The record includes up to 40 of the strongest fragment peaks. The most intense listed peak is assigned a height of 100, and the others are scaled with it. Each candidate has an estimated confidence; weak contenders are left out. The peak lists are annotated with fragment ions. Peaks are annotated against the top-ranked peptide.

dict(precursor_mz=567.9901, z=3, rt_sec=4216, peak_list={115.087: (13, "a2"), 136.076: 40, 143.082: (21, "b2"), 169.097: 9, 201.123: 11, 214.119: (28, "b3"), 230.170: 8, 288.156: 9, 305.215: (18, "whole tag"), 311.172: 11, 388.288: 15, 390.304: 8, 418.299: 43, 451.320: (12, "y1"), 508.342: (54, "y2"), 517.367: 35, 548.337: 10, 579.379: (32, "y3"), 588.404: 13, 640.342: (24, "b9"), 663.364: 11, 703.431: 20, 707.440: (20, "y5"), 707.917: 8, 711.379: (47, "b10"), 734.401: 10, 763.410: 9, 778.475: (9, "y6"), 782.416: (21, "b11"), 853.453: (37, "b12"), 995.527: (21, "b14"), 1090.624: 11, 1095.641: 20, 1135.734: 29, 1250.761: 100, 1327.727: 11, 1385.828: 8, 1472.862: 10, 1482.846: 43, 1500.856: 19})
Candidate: AAAAAAAAAAAAAAGAAGK[TMTpro] - very strong
Modifications: a TMTpro tag on K19; Calculated monoisotopic mass: 1700.9494 Da; Intensity explained: 41%; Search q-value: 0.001; From protein: Solute carrier family 12 member 2 (Slc12a2, E9PTX9); Location: 89-107; Precursor neutral mass: 1700.948 Da; Order not shown by the fragments: G15-A16

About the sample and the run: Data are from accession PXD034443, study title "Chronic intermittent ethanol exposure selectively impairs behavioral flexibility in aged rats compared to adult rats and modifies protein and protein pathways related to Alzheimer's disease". Species: Rattus norvegicus. Digestion: trypsin. Measurements were performed with Q Exactive HF as the instrument.